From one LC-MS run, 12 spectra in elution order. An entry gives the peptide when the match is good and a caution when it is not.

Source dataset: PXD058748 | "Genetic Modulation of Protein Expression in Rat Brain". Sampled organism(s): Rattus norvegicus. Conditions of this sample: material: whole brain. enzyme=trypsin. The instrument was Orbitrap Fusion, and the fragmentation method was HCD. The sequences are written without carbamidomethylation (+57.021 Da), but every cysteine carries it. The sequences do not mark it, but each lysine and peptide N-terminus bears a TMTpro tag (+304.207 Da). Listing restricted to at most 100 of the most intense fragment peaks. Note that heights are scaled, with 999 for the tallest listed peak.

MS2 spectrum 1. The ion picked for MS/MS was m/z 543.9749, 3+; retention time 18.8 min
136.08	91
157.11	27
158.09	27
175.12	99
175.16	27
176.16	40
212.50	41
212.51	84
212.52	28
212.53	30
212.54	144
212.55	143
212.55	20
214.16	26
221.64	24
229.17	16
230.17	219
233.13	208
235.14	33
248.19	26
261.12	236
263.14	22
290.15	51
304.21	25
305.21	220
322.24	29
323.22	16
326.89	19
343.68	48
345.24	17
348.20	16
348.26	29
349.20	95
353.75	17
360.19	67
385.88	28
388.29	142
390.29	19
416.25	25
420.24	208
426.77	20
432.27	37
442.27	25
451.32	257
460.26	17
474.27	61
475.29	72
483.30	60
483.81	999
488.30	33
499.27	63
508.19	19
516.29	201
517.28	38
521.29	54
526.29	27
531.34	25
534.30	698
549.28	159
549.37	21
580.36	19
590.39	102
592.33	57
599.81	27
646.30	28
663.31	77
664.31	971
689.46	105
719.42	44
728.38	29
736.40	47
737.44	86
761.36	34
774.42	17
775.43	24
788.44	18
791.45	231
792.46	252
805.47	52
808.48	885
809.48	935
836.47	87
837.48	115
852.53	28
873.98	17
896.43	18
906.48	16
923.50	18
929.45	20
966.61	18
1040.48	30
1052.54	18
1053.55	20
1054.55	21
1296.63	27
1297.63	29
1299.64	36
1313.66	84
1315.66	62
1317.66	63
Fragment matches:
| m/z | ion |
|---|---|
| 451.32 | y1+ |
| 304.21 | y2++ |
| 353.75 | y3++ |
| 966.61 | y5+ |
| 483.81 | y5++ |
| 420.24 | b1+ |
| 549.28 | b2+ |
| 664.31 | b3+ |
| 761.36 | b4+ |
| 590.39 | y2-NH3+ |
| 689.46 | y3-NH3+ |
| 345.24 | y3-NH3++ |
| 852.53 | y4-NH3+ |
| 426.77 | y4-NH3++ |
| 475.29 | y5-NH3++ |
| 646.30 | b3-H2O+ |
| 521.29 | a2+ |
| 360.19 | int(PYV) |
| 516.29 | int(PYVR) |
| 136.08 | immonium Y |
| 305.21 | tag ion |
ID: DEDPYVRK
Estimated probability: 95%
Mods: only the fixed ones
Precursor neutral mass: 1628.903 Da

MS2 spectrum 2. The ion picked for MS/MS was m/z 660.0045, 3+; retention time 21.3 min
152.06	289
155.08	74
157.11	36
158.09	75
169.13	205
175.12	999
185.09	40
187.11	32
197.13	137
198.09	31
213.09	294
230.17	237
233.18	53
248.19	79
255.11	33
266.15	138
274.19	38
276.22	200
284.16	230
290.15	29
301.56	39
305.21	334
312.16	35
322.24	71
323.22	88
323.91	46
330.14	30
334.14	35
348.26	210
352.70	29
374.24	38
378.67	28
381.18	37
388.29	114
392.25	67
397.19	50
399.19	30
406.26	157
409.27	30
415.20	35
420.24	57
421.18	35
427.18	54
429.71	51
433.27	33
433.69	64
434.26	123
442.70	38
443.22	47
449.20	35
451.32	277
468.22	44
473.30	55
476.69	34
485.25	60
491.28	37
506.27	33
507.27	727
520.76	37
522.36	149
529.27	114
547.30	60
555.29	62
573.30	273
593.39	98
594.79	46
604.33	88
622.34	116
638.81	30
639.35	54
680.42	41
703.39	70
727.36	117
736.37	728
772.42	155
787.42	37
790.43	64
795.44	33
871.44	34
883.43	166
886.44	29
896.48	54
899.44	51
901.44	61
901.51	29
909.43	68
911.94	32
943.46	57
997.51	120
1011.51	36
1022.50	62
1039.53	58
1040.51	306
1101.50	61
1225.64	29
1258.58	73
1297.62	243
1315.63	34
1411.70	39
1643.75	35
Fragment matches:
| m/z | ion |
|---|---|
| 175.12 | y1+ |
| 290.15 | y2+ |
| 573.30 | y5+ |
| 529.27 | y10++ |
| 594.79 | y11++ |
| 736.37 | y14++ |
| 392.25 | b1+ |
| 507.27 | b2+ |
| 604.33 | b3+ |
| 703.39 | b4+ |
| 790.43 | b5+ |
| 157.11 | y1-H2O+ |
| 158.09 | y1-NH3+ |
| 555.29 | y5-H2O+ |
| 886.44 | y8-NH3+ |
| 943.46 | y9-NH3+ |
| 1039.53 | y10-H2O+ |
| 1040.51 | y10-NH3+ |
| 520.76 | y10-NH3++ |
| 1258.58 | y12-NH3+ |
| 727.36 | y14-H2O++ |
| 772.42 | b5-H2O+ |
| 266.15 | int(PVS-H2O) |
| 284.16 | int(PVS) |
| 312.16 | int(DPV) |
| 399.19 | int(DPVS) |
| 415.20 | int(PVSM) |
| 485.25 | int(PGSSR) |
| 305.21 | tag ion |
ID: SDPVSMPGSSRPVSDR
Estimated probability: 99%
Mods: only the fixed ones
Precursor neutral mass: 1976.992 Da

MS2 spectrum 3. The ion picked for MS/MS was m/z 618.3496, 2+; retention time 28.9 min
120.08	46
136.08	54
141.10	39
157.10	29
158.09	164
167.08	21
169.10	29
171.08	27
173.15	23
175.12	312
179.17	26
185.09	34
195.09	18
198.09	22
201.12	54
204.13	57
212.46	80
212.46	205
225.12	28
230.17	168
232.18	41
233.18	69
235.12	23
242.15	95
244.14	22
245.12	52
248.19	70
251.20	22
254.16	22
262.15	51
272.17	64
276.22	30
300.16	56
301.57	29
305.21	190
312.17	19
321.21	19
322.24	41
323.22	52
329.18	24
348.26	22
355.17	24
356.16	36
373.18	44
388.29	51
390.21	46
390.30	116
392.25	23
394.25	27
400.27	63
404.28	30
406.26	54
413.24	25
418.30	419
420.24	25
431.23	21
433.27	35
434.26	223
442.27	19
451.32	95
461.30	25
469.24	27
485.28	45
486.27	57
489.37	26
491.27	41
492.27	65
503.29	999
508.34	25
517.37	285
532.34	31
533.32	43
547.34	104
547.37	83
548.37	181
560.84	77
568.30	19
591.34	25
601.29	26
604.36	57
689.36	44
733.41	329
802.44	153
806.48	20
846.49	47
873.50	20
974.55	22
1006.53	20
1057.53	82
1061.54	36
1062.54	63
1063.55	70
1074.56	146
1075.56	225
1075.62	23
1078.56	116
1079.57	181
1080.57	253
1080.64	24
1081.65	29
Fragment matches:
| m/z | ion |
|---|---|
| 175.12 | y1+ |
| 262.15 | y2+ |
| 390.21 | y3+ |
| 503.29 | y4+ |
| 689.36 | y6+ |
| 802.44 | y7+ |
| 434.26 | b1+ |
| 547.34 | b2+ |
| 733.41 | b4+ |
| 846.49 | b5+ |
| 974.55 | b6+ |
| 158.09 | y1-NH3+ |
| 244.14 | y2-H2O+ |
| 245.12 | y2-NH3+ |
| 373.18 | y3-NH3+ |
| 485.28 | y4-H2O+ |
| 486.27 | y4-NH3+ |
| 601.29 | y5-NH3+ |
| 406.26 | a1+ |
| 300.16 | int(LAD) |
| 329.18 | int(LQS) |
| 413.24 | int(LADL) |
| 305.21 | tag ion |
ID: ELADLQSR
Estimated probability: 85%
Mods: only the fixed ones
Precursor neutral mass: 1234.685 Da

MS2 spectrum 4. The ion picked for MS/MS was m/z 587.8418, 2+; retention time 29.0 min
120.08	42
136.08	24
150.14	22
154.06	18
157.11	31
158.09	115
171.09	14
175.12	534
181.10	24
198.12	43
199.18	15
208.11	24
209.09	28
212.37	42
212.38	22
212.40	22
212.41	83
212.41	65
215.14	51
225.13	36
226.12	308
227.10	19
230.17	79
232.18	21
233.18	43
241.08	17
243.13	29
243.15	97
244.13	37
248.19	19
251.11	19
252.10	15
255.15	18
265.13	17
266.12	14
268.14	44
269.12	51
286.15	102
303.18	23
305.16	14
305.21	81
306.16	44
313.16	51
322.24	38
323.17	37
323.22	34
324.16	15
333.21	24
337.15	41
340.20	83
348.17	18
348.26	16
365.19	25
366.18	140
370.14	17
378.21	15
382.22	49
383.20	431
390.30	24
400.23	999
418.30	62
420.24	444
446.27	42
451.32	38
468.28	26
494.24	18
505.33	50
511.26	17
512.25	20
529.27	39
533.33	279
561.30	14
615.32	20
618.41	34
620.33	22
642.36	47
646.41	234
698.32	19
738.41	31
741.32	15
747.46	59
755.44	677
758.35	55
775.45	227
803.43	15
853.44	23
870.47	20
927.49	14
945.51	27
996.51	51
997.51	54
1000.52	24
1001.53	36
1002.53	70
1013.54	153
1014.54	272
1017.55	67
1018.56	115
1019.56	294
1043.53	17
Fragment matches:
| m/z | ion |
|---|---|
| 175.12 | y1+ |
| 303.18 | y2+ |
| 400.23 | y3+ |
| 529.27 | y4+ |
| 642.36 | y5+ |
| 755.44 | y6+ |
| 420.24 | b1+ |
| 533.33 | b2+ |
| 646.41 | b3+ |
| 775.45 | b4+ |
| 157.11 | y1-H2O+ |
| 158.09 | y1-NH3+ |
| 286.15 | y2-NH3+ |
| 382.22 | y3-H2O+ |
| 383.20 | y3-NH3+ |
| 511.26 | y4-H2O+ |
| 512.25 | y4-NH3+ |
| 738.41 | y6-NH3+ |
| 505.33 | a2+ |
| 618.41 | a3+ |
| 747.46 | a4+ |
| 198.12 | int(PQ-CO) |
| 209.09 | int(EP-H2O) |
| 215.14 | int(LE-CO) |
| 226.12 | int(PQ) |
| 227.10 | int(EP) |
| 243.13 | int(LE) |
| 305.21 | tag ion |
ID: DILEPQR
Estimated probability: 90%
Mods: only the fixed ones
Precursor neutral mass: 1173.669 Da

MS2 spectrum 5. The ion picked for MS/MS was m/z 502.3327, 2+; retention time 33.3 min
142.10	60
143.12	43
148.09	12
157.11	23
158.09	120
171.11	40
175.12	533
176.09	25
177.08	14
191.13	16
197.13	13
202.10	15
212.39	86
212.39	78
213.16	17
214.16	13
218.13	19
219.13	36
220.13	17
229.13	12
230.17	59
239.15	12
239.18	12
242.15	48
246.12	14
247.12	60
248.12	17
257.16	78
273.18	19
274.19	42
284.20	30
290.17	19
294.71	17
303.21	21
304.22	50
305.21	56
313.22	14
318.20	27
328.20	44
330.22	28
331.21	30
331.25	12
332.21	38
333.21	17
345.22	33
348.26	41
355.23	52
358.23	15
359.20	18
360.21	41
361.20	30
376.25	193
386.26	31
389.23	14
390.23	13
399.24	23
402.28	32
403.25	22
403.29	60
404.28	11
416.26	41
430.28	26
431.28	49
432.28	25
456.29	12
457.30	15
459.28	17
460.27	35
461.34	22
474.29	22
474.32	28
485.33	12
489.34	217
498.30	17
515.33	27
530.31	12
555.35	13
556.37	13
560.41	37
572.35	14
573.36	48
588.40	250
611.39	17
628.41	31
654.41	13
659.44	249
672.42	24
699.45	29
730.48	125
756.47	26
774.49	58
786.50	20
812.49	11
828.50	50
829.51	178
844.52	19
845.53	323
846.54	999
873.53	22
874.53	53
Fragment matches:
| m/z | ion |
|---|---|
| 175.12 | y1+ |
| 274.19 | y2+ |
| 345.22 | y3+ |
| 416.26 | y4+ |
| 515.33 | y5+ |
| 628.41 | y6+ |
| 376.25 | b1+ |
| 489.34 | b2+ |
| 588.40 | b3+ |
| 659.44 | b4+ |
| 730.48 | b5+ |
| 157.11 | y1-H2O+ |
| 158.09 | y1-NH3+ |
| 257.16 | y2-NH3+ |
| 328.20 | y3-NH3+ |
| 399.24 | y4-NH3+ |
| 498.30 | y5-NH3+ |
| 611.39 | y6-NH3+ |
| 348.26 | a1+ |
| 461.34 | a2+ |
| 560.41 | a3+ |
| 242.15 | int(VAA) |
| 284.20 | int(LVA) |
| 355.23 | int(LVAA) |
| 305.21 | tag ion |
ID: ALVAAVR
Estimated probability: 90%
Mods: only the fixed ones
Precursor neutral mass: 1002.651 Da

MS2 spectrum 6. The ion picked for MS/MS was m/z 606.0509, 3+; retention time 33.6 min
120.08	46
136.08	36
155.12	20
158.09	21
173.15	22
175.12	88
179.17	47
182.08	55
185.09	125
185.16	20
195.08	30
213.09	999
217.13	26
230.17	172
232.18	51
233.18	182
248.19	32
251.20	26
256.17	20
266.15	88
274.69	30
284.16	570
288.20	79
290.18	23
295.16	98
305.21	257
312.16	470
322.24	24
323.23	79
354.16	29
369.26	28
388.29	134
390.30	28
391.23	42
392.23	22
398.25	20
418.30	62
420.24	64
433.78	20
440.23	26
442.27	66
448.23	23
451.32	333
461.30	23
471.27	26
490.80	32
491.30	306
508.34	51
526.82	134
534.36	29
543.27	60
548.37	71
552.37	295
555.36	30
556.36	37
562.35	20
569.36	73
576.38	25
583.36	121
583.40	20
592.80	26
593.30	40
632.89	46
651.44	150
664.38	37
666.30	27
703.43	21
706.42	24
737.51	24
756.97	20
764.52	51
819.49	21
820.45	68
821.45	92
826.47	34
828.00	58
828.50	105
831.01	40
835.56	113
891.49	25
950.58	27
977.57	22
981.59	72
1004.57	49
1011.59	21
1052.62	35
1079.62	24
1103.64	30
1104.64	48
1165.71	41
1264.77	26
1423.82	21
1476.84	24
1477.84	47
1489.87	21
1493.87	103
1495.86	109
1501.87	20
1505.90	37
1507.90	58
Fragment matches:
| m/z | ion |
|---|---|
| 451.32 | y1+ |
| 552.37 | y2+ |
| 651.44 | y3+ |
| 950.58 | y6+ |
| 1079.62 | y7+ |
| 737.51 | b1+ |
| 369.26 | b1++ |
| 433.78 | b2++ |
| 1165.71 | b5+ |
| 583.36 | b5++ |
| 1264.77 | b6+ |
| 632.89 | b6++ |
| 534.36 | y2-H2O+ |
| 305.21 | tag ion |
ID: KEEVAVTK
Estimated probability: 55%
Precursor neutral mass: 1815.131 Da

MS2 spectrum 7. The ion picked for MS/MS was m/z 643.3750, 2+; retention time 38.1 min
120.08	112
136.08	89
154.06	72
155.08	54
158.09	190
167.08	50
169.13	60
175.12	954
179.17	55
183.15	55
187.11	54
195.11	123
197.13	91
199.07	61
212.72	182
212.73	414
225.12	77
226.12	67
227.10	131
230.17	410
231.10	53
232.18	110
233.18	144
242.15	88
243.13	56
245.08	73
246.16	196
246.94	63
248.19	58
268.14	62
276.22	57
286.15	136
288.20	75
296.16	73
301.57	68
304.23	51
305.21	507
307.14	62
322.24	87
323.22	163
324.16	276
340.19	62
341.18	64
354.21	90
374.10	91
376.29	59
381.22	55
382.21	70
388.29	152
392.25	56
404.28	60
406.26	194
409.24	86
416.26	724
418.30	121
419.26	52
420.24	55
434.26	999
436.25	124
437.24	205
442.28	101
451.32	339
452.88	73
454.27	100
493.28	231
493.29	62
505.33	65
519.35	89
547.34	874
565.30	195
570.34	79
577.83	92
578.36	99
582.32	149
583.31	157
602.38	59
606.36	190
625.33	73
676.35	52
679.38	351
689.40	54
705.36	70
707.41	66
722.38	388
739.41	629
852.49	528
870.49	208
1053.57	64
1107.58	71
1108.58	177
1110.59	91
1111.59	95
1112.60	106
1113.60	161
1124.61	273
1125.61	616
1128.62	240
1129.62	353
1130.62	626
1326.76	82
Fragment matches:
| m/z | ion |
|---|---|
| 175.12 | y1+ |
| 416.26 | y3+ |
| 739.41 | y6+ |
| 852.49 | y7+ |
| 434.26 | b1+ |
| 547.34 | b2+ |
| 870.49 | b5+ |
| 158.09 | y1-NH3+ |
| 286.15 | y2-NH3+ |
| 625.33 | y5-NH3+ |
| 722.38 | y6-NH3+ |
| 406.26 | a1+ |
| 519.35 | a2+ |
| 324.16 | int(PPE) |
| 340.19 | int(PEL) |
| 437.24 | int(LPPE) |
| 565.30 | int(PPELQ) |
| 305.21 | tag ion |
ID: ELPPELQR
Estimated probability: 30%
Precursor neutral mass: 1284.735 Da

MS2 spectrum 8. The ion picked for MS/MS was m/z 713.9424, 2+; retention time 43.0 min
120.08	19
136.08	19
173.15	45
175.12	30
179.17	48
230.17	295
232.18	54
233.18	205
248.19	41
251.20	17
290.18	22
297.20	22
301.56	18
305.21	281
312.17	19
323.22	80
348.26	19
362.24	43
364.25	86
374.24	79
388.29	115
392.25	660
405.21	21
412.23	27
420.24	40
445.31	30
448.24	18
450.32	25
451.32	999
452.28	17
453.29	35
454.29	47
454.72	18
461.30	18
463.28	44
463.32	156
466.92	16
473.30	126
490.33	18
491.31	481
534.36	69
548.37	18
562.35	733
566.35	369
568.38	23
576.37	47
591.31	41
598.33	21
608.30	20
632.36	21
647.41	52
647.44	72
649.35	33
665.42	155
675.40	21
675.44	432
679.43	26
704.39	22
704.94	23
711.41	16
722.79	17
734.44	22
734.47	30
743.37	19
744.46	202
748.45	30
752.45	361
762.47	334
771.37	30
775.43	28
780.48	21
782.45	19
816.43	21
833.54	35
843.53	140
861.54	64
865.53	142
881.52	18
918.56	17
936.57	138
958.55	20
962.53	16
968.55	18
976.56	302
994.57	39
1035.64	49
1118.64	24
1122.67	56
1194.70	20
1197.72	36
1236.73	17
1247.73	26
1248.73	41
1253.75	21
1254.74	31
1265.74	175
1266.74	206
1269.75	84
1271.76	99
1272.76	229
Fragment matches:
| m/z | ion |
|---|---|
| 451.32 | y1+ |
| 566.35 | y2+ |
| 679.43 | y3+ |
| 780.48 | y4+ |
| 362.24 | b1+ |
| 463.28 | b2+ |
| 576.37 | b3+ |
| 647.41 | b4+ |
| 748.45 | b5+ |
| 861.54 | b6+ |
| 976.56 | b7+ |
| 762.47 | y4-H2O+ |
| 843.53 | b6-H2O+ |
| 958.55 | b7-H2O+ |
| 548.37 | a3+ |
| 833.54 | a6+ |
| 704.94 | parent-H2O++ |
| 305.21 | tag ion |
ID: GTLATLDK
Estimated probability: 90%
Mods: only the fixed ones
Precursor neutral mass: 1425.870 Da

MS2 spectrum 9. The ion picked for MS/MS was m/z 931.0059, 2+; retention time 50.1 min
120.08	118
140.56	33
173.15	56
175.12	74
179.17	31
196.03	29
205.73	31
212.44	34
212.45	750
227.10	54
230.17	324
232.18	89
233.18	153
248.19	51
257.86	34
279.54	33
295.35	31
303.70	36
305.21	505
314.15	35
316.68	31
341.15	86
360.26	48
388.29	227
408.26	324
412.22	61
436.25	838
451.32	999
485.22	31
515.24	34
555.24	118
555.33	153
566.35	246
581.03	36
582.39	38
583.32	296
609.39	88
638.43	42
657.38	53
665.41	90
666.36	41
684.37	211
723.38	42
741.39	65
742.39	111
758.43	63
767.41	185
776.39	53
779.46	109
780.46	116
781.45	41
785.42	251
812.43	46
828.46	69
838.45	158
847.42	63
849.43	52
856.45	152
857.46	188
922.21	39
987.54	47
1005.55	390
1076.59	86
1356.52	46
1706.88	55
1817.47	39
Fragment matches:
| m/z | ion |
|---|---|
| 451.32 | y1+ |
| 566.35 | y2+ |
| 665.41 | y3+ |
| 779.46 | y4+ |
| 1005.55 | y6+ |
| 1076.59 | y7+ |
| 436.25 | b1+ |
| 583.32 | b2+ |
| 684.37 | b3+ |
| 785.42 | b4+ |
| 856.45 | b5+ |
| 987.54 | y6-H2O+ |
| 666.36 | b3-H2O+ |
| 767.41 | b4-H2O+ |
| 838.45 | b5-H2O+ |
| 408.26 | a1+ |
| 555.33 | a2+ |
| 828.46 | a5+ |
| 227.10 | int(PE) |
| 341.15 | int(PEN) |
| 555.24 | int(PENVD) |
| 120.08 | immonium F |
| 305.21 | tag ion |
ID: MFTTAPENVDK
Estimated probability: 99%
Mods: only the fixed ones
Precursor neutral mass: 1859.997 Da

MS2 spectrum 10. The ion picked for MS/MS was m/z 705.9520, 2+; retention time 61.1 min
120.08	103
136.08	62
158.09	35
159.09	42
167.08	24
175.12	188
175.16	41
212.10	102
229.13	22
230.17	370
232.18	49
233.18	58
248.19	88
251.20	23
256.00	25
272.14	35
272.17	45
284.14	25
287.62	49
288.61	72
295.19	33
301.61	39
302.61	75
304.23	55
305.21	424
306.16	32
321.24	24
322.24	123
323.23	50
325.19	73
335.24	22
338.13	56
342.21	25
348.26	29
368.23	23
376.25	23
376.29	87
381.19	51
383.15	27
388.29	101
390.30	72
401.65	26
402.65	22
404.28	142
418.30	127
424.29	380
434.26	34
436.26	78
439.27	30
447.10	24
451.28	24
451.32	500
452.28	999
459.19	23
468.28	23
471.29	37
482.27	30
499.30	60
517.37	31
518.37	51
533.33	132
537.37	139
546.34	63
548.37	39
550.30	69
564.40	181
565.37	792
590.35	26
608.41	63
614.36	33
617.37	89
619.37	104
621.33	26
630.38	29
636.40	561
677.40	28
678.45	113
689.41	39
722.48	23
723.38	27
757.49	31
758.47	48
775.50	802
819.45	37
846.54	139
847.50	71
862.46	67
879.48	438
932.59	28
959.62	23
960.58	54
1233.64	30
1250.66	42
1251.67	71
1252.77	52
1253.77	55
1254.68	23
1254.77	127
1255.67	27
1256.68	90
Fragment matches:
| m/z | ion |
|---|---|
| 451.32 | y1+ |
| 564.40 | y2+ |
| 678.45 | y3+ |
| 775.50 | y4+ |
| 846.54 | y5+ |
| 959.62 | y6+ |
| 452.28 | b1+ |
| 565.37 | b2+ |
| 636.40 | b3+ |
| 847.50 | b5+ |
| 960.58 | b6+ |
| 757.49 | y4-H2O+ |
| 758.47 | y4-NH3+ |
| 424.29 | a1+ |
| 537.37 | a2+ |
| 608.41 | a3+ |
| 932.59 | a6+ |
| 212.10 | int(PN) |
| 325.19 | int(PNL) |
| 120.08 | immonium F |
| 305.21 | tag ion |
ID: FLAPNLK
Estimated probability: 80%
Precursor neutral mass: 1409.889 Da

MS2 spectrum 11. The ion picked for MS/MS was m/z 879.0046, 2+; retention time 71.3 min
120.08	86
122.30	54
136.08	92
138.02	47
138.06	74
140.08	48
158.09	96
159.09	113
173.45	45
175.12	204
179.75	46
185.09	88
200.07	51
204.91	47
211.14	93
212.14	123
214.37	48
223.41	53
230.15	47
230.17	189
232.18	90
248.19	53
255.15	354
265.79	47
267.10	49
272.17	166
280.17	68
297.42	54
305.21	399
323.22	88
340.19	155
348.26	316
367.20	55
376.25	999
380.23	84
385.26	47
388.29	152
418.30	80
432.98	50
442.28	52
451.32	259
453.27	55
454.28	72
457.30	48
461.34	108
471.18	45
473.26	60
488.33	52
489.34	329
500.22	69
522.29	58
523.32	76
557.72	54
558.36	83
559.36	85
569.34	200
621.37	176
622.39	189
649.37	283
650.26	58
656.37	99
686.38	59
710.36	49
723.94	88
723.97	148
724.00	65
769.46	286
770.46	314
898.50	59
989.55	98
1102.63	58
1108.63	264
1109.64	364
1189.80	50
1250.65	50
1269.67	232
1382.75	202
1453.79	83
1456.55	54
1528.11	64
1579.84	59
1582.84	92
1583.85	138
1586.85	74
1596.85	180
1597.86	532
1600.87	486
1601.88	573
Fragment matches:
| m/z | ion |
|---|---|
| 175.12 | y1+ |
| 272.17 | y2+ |
| 385.26 | y3+ |
| 569.34 | y5+ |
| 656.37 | y6+ |
| 769.46 | y7+ |
| 898.50 | y8+ |
| 1108.63 | y10+ |
| 376.25 | b1+ |
| 489.34 | b2+ |
| 649.37 | b3+ |
| 158.09 | y1-NH3+ |
| 255.15 | y2-NH3+ |
| 454.28 | y4-H2O+ |
| 1250.65 | y11-H2O+ |
| 348.26 | a1+ |
| 461.34 | a2+ |
| 621.37 | a3+ |
| 340.19 | int(PLE) |
| 453.27 | int(PLEI) |
| 500.22 | int(CPLE) |
| 305.21 | tag ion |
| 1109.64 | y10+ 13C |
ID: ALCPLEISPSLPR
Estimated probability: 95%
Mods: only the fixed ones
Precursor neutral mass: 1755.995 Da

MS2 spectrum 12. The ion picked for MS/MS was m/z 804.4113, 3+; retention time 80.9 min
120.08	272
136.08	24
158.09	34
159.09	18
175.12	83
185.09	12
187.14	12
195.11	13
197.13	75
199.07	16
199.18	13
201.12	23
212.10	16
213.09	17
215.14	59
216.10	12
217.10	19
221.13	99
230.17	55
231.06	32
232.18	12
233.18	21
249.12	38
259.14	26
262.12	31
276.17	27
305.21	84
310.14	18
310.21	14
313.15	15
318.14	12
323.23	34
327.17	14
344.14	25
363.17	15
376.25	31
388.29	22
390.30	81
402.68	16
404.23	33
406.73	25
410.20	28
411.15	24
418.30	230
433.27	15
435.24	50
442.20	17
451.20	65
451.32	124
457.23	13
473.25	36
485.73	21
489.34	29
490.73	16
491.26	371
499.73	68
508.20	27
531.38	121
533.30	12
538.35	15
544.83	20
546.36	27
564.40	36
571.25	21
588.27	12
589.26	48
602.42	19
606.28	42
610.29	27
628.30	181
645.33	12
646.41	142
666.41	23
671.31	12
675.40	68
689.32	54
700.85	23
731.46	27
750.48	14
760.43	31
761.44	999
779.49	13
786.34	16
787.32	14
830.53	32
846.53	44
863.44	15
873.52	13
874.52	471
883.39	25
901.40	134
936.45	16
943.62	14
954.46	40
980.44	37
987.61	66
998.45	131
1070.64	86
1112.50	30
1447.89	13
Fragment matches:
| m/z | ion |
|---|---|
| 175.12 | y1+ |
| 276.17 | y2+ |
| 404.23 | y3+ |
| 491.26 | y4+ |
| 606.28 | y5+ |
| 418.30 | b1+ |
| 531.38 | b2+ |
| 646.41 | b3+ |
| 761.44 | b4+ |
| 874.52 | b5+ |
| 987.61 | b6+ |
| 158.09 | y1-NH3+ |
| 259.14 | y2-NH3+ |
| 473.25 | y4-H2O+ |
| 588.27 | y5-H2O+ |
| 589.26 | y5-NH3+ |
| 689.32 | y6-CH4SO+ |
| 901.40 | y8-CH4SO+ |
| 998.45 | y9-CH4SO+ |
| 1112.50 | y10-CH4SO+ |
| 1070.64 | b7-H2O+ |
| 390.30 | a1+ |
| 846.53 | a5+ |
| 185.09 | int(PD-CO) |
| 187.14 | int(IT-CO) |
| 195.11 | int(PP) |
| 197.13 | int(IT-H2O) |
| 212.10 | int(NP) |
| 213.09 | int(PD) |
| 215.14 | int(IT) |
| 216.10 | int(SQ) |
| 221.13 | int(TF-CO) |
| 231.06 | int(DD) |
| 249.12 | int(TF) |
| 262.12 | int(FN) |
| 310.14 | int(PPD) |
| 344.14 | int(LDD) |
| 363.17 | int(TFN) |
| 457.23 | int(LDDI) |
| 120.08 | immonium F |
| 305.21 | tag ion |
ID: LLDDIITFNPPDM[+15.9949]DSQTR
Estimated probability: 95%
Mods: oxidation on M13
Precursor neutral mass: 2410.212 Da